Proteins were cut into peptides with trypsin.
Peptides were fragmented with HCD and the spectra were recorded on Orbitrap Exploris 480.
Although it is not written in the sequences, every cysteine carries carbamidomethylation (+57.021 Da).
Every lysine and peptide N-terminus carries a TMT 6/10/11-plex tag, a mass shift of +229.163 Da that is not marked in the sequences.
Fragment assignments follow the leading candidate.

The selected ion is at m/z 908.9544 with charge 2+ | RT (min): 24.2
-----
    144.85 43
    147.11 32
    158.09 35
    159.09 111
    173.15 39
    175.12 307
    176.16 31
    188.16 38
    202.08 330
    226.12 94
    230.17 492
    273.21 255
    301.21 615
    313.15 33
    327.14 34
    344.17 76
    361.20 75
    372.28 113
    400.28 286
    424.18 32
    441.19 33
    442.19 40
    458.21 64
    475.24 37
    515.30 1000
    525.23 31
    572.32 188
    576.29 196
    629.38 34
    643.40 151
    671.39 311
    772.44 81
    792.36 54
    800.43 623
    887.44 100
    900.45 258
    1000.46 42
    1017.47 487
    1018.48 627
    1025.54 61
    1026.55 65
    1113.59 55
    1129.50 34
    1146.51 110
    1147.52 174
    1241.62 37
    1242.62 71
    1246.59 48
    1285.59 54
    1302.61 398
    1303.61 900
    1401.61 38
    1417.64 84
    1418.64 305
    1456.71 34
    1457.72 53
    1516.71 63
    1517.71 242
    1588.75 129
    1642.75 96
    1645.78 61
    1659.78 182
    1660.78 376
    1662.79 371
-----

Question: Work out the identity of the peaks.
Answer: 175.12 -> y1 | 361.20 -> y2 | 475.24 -> y3 | 576.29 -> y4 | 792.36 -> y6 | 1017.47 -> y8 | 1146.51 -> y9 | 1302.61 -> y11 | 1417.64 -> y12 | 1516.71 -> y13 | 301.21 -> b1 | 400.28 -> b2 | 515.30 -> b3 | 572.32 -> b4 | 671.39 -> b5 | 800.43 -> b6 | 1025.54 -> b8 | 1241.62 -> b10 | 1456.71 -> b12 | 158.09 -> y1-17 | 344.17 -> y2-17 | 458.21 -> y3-17 | 1000.46 -> y8-17 | 1285.59 -> y11-17 | 273.21 -> a1 | 372.28 -> a2 | 643.40 -> a5 | 772.44 -> a6 | 226.12 -> int. PQ | 313.15 -> int. PQS | 442.19 -> int. EPQS | 159.09 -> Imm-W | 230.17 -> intact tag | 1026.55 -> b8+i | 1457.72 -> b12+i

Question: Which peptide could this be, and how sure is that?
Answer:
1. AVDGVEPQSETNWR	very strong

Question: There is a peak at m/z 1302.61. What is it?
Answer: m/z 1302.61, ion y11, the last 11 residues (GVEPQSETNWR), charge 1+.

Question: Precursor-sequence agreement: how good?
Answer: The mass error is -0.7 ppm, as the calculated m/z is 908.9550.